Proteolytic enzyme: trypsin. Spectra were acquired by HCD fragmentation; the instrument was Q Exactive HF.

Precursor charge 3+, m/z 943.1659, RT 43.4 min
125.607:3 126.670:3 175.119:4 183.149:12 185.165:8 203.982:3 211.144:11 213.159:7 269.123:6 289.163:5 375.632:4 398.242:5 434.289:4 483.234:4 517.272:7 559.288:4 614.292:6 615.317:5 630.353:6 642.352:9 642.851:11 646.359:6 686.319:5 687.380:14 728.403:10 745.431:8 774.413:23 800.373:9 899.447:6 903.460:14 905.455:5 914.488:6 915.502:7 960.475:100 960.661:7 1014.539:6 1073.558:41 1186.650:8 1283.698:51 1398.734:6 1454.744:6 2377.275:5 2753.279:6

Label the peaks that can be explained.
[(175.12, "y1 +R"), (289.16, "y2 +N"), (517.27, "y4 +EV"), (630.35, "y5 +L"), (687.38, "y6 +G"), (774.41, "y7 +S"), (903.46, "y8 +E"), (960.48, "y9 +G"), (1073.56, "y10 +I"), (1186.65, "y11 +L"), (1283.70, "y12 +P"), (642.35, "y12²⁺"), (1454.74, "y14 +GN"), (213.16, "b2 +LV"), (398.24, "b4 +AN"), (646.36, "b6 +TF"), (745.43, "b7 +V"), (728.40, "b7-NH3"), (914.49, "b8-NH3"), (1014.54, "b9-H2O"), (185.17, "a2"), (183.15, "internal PL-CO"), (211.14, "internal PL"), (269.12, "internal GNP"), (642.85, "y12²⁺ isotope")]

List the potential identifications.
LVANTFVWTGGVQGNPLIGESGLEVNR [almost certain]

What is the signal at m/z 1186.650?
m/z: 1186.650 | Ion: y11 | Description: the last 11 residues (LIGESGLEVNR), charge 1+

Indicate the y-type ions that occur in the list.
y1, y2, y4, y5, y6, y7, y8, y9, y10, y11, y12 and y14.

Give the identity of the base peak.
m/z 960.475 is identified as y9, representing the last 9 residues (GESGLEVNR), charge 1+.

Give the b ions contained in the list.
b2, b4, b6 and b7.